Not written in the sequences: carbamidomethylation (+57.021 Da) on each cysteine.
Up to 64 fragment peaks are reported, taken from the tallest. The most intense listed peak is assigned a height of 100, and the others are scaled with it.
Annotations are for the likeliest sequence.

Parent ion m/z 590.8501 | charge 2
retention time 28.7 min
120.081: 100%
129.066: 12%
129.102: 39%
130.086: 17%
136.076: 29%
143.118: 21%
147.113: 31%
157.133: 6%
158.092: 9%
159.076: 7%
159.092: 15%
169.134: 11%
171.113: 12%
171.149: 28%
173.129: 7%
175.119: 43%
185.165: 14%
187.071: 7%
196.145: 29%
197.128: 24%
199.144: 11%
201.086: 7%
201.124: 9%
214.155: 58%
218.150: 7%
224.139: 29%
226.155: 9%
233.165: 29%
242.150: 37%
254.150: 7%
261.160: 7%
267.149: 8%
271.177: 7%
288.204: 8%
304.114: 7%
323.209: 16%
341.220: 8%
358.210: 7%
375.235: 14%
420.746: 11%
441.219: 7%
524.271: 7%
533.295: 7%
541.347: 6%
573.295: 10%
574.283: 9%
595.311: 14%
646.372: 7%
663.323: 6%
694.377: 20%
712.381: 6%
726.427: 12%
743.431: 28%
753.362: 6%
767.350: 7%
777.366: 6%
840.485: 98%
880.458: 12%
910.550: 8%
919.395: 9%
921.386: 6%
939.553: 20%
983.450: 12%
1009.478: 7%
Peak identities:
- 147.113: y1
- 533.295: y5
- 267.149: y5++
- 646.372: y6
- 743.431: y7
- 840.485: y8
- 420.746: y8++
- 939.553: y9
- 242.150: b2
- 341.220: b3
- 129.102: y1-H2O
- 130.086: y1-NH3
- 224.139: b2-H2O
- 323.209: b3-H2O
- 214.155: a2
- 524.271: internal PPLSE
- 595.311: internal PPLSEA
Proposed peptide: QIVPPLSEAVK - 98%
Formula: C54H93N13O16
Precursor mass error: -0.6 ppm
Explained intensity: 40%
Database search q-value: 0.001
Precursor neutral mass: 1179.686 Da
Stretches of unproven order: Q1-I2, S7-V10

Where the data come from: Proteins were digested with trypsin. For these measurements the instrument was Q Exactive HF and fragmentation was done by HCD.